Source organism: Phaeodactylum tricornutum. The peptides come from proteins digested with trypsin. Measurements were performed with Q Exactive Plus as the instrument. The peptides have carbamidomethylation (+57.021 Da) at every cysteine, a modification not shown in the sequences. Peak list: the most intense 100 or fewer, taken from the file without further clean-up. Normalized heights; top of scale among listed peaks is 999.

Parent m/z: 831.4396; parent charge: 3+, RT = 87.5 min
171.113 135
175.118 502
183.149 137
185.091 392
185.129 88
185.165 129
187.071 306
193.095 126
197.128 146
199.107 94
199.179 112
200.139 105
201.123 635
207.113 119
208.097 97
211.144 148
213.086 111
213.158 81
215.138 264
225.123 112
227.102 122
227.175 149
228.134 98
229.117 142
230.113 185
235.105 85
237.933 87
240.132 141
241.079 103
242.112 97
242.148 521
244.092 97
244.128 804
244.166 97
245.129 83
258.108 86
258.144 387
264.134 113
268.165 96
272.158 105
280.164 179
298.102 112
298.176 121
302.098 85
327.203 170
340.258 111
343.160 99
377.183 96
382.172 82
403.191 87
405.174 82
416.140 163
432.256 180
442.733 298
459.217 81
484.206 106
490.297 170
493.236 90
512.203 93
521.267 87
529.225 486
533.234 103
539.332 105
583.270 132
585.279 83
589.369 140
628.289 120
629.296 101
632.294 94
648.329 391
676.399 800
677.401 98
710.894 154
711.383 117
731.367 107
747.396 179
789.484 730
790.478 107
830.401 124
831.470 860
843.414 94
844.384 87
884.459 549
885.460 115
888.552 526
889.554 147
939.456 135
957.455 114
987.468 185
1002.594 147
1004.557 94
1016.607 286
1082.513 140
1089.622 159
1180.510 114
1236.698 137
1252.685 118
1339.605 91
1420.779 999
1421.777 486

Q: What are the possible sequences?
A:
1. DADNLVFPSLPSGYQVLSVTTLR (0.99)

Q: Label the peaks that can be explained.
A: 175.12 (y1), 187.07 (b2), 242.11 (int. PSG), 280.16 (int. PSL-H2O), 298.18 (int. PSL), 302.10 (b3), 327.20 (int. NLV), 343.16 (int. DNL), 405.17 (int. PSGY), 416.14 (b4), 490.30 (y4), 512.20 (b5-NH3), 529.23 (b5), 533.23 (int. PSGYQ), 589.37 (y5), 628.29 (b6), 629.30 (b6 13C), 676.40 (y6), 677.40 (y6 13C), 710.89 (y13^2+), 789.48 (y7), 888.55 (y8), 889.55 (y8 13C), 1016.61 (y9), 1236.70 (y11), 1420.78 (y13), 1421.78 (y13 13C)
Further peaks fit a co-eluting peptide: LQEGEEVFGVAHLFASFNDTFVHVTDLSGR (4+), giving 242.15 (b2), 432.26 (y4), 648.33 (y6), 747.40 (y7), 884.46 (y8)